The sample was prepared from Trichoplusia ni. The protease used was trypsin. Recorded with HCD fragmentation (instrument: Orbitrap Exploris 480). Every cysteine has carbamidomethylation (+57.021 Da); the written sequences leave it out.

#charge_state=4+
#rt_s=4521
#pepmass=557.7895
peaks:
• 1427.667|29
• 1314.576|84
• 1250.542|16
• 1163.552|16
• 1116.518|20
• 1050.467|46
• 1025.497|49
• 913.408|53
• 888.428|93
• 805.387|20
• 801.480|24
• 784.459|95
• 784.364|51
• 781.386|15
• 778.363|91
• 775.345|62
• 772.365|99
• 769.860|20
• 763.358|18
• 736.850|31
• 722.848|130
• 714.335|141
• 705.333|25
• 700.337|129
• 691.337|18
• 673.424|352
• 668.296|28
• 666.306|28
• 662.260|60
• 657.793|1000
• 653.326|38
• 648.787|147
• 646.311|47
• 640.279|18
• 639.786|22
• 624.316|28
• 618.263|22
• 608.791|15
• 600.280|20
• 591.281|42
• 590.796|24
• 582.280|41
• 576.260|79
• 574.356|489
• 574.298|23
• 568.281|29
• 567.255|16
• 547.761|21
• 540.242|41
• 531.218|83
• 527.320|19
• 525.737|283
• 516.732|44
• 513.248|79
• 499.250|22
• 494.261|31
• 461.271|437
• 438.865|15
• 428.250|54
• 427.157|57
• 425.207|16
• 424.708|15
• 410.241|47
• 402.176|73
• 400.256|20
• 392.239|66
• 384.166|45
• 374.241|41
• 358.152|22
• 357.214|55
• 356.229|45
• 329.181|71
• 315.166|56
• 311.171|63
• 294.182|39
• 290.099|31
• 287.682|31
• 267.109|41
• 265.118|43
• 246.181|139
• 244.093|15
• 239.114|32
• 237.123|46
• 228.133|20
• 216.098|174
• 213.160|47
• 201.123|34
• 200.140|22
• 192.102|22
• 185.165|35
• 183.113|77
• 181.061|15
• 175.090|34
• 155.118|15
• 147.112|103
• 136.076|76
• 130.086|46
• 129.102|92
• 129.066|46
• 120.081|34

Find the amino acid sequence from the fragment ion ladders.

The precursor appears at m/z 557.7895 with charge 4+; its neutral mass is 2227.129 Da.

y series, read from the C-terminus, starting from water plus a proton (19.018):
y1 147.112: +128.094 = K
y2 246.181: +99.069 = V
y3 374.241: +128.060 = Q
y4 461.271: +87.030 = S
y5 574.356: +113.085 = L/I
y6 673.424: +99.068 = V
y7 801.480: +128.056 = Q
The gap from the last y ion to the whole peptide (MH+) is 1426.66, which corresponds to a gap (residues unknown)

b-ion series, N-terminus onward, starting at 1.007 (a proton):
b2 265.118: +264.111 = a gap, perhaps T + Y
b3 402.176: +137.058 = H
b4 531.218: +129.042 = E
b5 662.260: +131.042 = M
b6 775.345: +113.085 = L/I
b7 888.428: +113.083 = L/I
b ion 1314.576: +426.148 = a gap (residues unknown)
b ion 1427.667: +113.091 = L/I

Sequence with mass gaps: {264.111}HEMLL{426.148}LQVLSQVK. L stands for leucine or isoleucine, which have the same mass.

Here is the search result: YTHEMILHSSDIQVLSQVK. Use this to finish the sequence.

Gap 264.111 -> YT (264.111)
Gap 426.148 -> HSSD (426.150)
The peptide's calculated mass is 2227.131 Da.

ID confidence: 0.99
Peak identities: 129.102 [y1-H2O]; 130.086 [y1-NH3]; 136.076 [imm. Y]; 147.112 [y1]; 183.113 [int(LS-H2O)]; 185.165 [int(VL-CO)]; 200.140 [int(QV-CO)]; 201.123 [int(LS)]; 213.160 [int(VL)]; 216.098 [int(SQ)]; 228.133 [int(QV)]; 237.123 [a2]; 239.114 [int(TH)]; 246.181 [y2]; 265.118 [b2]; 267.109 [int(HE)]; 287.682 [y5^2]; 290.099 [int(SSD)]; 311.171 [int(LSQ-H2O)]; 315.166 [int(SQV)]; 329.181 [int(LSQ)]; 356.229 [y3-H2O]; 357.214 [y3-NH3]; 374.241 [y3]; 384.166 [b3-H2O]; 392.239 [y7-H2O^2]; 402.176 [b3]; 427.157 [int(HSSD)]; 428.250 [int(QVLS)]; 438.865 [b11^3]; 461.271 [y4]; 513.248 [b8^2]; 531.218 [b4]; 547.761 [b9-H2O^2]; 574.356 [y5]; 600.280 [b10^2]; 648.787 [b11-H2O^2]; 657.793 [b11^2]; 662.260 [b5]; 673.424 [y6]; 705.333 [b12-H2O^2]; 714.335 [b12^2]; 775.345 [b6]; 778.363 [b13^2]; 784.459 [y7-NH3]; 801.480 [y7]; 888.428 [b7]; 1314.576 [b11]; 1427.667 [b12]